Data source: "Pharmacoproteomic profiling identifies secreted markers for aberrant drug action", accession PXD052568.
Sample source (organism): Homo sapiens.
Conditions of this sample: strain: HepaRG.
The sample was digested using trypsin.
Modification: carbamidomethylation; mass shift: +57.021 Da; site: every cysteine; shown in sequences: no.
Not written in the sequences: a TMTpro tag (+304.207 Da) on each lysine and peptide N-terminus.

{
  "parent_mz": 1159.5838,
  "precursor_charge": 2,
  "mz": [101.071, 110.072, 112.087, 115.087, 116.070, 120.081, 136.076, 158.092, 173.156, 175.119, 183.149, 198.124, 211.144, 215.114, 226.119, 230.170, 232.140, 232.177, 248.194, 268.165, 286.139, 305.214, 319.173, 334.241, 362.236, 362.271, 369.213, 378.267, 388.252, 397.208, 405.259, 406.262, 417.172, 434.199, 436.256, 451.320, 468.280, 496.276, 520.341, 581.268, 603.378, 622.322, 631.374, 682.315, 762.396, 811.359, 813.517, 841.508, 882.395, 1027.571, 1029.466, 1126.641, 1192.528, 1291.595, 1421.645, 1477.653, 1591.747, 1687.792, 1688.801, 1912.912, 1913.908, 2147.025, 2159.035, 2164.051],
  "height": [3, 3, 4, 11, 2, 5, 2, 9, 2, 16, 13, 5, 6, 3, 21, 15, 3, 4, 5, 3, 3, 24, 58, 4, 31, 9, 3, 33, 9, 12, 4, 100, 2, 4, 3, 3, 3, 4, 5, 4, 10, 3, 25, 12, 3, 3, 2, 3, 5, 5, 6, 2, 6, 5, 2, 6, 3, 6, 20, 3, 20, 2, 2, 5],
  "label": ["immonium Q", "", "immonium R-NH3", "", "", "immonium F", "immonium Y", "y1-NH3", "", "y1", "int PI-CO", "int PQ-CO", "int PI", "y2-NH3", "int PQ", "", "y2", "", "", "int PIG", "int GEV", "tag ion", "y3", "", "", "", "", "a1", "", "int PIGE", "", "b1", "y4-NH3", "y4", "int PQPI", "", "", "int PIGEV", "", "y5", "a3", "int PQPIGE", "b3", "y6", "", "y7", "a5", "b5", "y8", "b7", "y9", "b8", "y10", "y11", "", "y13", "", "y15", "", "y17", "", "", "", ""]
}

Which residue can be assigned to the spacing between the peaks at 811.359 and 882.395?
Measured gap 71.036 versus residue mass 71.037: a match to alanine (A).

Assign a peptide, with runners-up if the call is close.
TPQPIGEVYFAETFDSGR (99%)